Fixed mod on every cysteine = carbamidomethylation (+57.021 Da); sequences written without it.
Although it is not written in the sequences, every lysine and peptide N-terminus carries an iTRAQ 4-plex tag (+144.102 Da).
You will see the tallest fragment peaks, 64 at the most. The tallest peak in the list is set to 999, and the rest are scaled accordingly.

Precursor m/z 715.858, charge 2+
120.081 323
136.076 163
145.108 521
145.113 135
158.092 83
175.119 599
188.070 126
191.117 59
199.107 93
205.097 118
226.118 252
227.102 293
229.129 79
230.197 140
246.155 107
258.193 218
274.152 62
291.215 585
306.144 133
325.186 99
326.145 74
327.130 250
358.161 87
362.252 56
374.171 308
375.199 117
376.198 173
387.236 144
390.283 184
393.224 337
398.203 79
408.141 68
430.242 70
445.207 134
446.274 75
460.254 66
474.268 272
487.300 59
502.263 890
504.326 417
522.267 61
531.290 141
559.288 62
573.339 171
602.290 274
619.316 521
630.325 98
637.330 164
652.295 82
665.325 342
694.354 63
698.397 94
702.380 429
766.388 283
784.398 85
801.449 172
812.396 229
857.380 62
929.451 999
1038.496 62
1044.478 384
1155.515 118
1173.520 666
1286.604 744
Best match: IEDYFPEFAR - very high
Mods: only the fixed ones
Explained intensity: 64%
Backbone bonds with an ion: 9 of 9
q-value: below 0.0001
Protein: Guanine nucleotide-binding protein G(s) subunit alpha isoforms XLas (Gnas, Q6R0H7)
Location: 1047-1056
Protein's organism: Mus musculus
Neutral mass: 1429.701 Da
Explained peaks:
120.081 323 Imm-F
136.076 163 Imm-Y
145.108 521 tag ion
145.113 135 ?
158.092 83 y1-NH3
175.119 599 y1
188.070 126 ?
191.117 59 ?
199.107 93 int(PE-CO)
205.097 118 ?
226.118 252 ?
227.102 293 int(PE)
229.129 79 y2-NH3
230.197 140 a1
246.155 107 y2
258.193 218 b1
274.152 62 ?
291.215 585 ?
306.144 133 ?
325.186 99 ?
326.145 74 ?
327.130 250 ?
358.161 87 ?
362.252 56 ?
374.171 308 int(FPE)
375.199 117 ?
376.198 173 y3-NH3
387.236 144 b2
390.283 184 ?
393.224 337 y3
398.203 79 ?
408.141 68 int(EDY)
430.242 70 ?
445.207 134 int(PEFA)
446.274 75 ?
460.254 66 ?
474.268 272 a3
487.300 59 ?
502.263 890 b3
504.326 417 ?
522.267 61 y4
531.290 141 ?
559.288 62 ?
573.339 171 ?
602.290 274 y5-NH3
619.316 521 y5
630.325 98 ?
637.330 164 a4
652.295 82 ?
665.325 342 b4
694.354 63 ?
698.397 94 ?
702.380 429 ?
766.388 283 y6
784.398 85 a5
801.449 172 ?
812.396 229 b5
857.380 62 ?
929.451 999 y7
1038.496 62 b7
1044.478 384 y8
1155.515 118 y9-H2O
1173.520 666 y9
1286.604 744 ?

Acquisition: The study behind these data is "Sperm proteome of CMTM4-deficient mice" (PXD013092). Derived from Mus musculus. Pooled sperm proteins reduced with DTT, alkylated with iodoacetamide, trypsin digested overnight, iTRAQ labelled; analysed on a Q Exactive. The sample: material: sperm; itraq mix: Cmtm4 knockout and wild type. Digested with trypsin. Source instrument: Q Exactive.